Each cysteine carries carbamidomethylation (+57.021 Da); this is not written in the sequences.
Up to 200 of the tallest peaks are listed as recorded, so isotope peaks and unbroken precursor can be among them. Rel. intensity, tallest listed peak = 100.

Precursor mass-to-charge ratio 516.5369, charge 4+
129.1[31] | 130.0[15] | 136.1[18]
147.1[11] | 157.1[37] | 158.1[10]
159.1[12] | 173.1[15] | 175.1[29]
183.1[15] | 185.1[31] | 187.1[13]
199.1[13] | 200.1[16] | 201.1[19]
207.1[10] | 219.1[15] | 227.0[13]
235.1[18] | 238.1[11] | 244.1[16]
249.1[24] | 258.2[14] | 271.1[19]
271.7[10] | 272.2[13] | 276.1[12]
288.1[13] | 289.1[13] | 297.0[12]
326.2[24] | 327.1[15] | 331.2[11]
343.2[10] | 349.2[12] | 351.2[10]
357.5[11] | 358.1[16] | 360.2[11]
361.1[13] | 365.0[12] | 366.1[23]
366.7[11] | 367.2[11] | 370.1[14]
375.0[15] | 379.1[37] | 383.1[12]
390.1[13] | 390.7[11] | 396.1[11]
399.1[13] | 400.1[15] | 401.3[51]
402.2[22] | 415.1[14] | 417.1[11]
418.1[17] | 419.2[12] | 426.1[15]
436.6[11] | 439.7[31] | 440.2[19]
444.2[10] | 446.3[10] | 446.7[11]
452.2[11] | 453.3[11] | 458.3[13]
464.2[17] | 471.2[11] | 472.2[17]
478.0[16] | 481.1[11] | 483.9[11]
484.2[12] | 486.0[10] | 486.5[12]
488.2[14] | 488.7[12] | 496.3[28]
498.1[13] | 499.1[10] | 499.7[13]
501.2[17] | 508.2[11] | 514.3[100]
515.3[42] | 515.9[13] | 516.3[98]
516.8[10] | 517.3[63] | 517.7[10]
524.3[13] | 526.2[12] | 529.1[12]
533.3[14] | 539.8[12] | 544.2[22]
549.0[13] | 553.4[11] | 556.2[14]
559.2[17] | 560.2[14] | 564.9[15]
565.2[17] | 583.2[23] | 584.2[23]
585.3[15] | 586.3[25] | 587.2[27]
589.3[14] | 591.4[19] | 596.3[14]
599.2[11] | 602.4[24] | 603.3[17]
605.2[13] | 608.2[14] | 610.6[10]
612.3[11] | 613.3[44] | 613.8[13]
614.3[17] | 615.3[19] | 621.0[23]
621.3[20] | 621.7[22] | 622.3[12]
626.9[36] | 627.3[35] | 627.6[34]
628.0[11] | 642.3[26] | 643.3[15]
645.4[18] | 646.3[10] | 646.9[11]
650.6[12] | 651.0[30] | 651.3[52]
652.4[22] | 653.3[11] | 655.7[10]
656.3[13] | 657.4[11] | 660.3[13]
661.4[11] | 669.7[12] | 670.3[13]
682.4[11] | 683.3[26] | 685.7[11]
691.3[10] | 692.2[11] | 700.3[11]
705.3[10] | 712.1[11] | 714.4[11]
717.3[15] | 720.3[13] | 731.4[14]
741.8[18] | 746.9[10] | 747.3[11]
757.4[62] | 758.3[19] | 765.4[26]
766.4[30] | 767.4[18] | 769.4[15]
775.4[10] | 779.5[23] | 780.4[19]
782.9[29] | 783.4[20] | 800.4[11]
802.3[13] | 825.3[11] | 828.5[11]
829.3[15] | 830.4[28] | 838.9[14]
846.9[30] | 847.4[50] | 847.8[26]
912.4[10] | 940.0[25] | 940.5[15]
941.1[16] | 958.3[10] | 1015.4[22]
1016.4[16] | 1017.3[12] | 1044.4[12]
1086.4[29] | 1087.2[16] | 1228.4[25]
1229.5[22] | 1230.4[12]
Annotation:
175.1: y(1)+ +R
288.1: y(2)+ +I
401.3: y(3)+ +I
514.3: y(4)+ +I
651.3: y(5)+ +H
765.4: y(6)+ +N
612.3: y(10)++
847.4: y(14)++
940.0: y(16)++ +GE
626.9: y(16)+++
651.0: y(17)+++ +A
185.1: b(2)+ +LA
157.1: a(2)+
515.3: y(4)+ isotope
652.4: y(5)+ isotope
Peptide call: LAGEEAIRETEVNHIIIR
Est. probability: 0.99
Modified residues: none
Calculated mass: 2062.1171 Da
Precursor error: +0.7 ppm
Intensity explained: 15%
Backbone bonds with an ion: 10 of 17
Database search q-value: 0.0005
Organism: Trichodesmium erythraeum
Measured neutral mass: 2062.118 Da
Residues whose order the peaks leave open: G3-E4, E5-R8, E9-V12

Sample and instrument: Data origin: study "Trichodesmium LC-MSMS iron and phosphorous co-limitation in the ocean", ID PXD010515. organism=Trichodesmium erythraeum IMS101. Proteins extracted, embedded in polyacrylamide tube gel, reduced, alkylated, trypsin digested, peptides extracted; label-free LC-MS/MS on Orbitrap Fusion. The digestion used trypsin. MS/MS acquired on Orbitrap Fusion. MS2 resolution: low (0.5 m/z tolerance).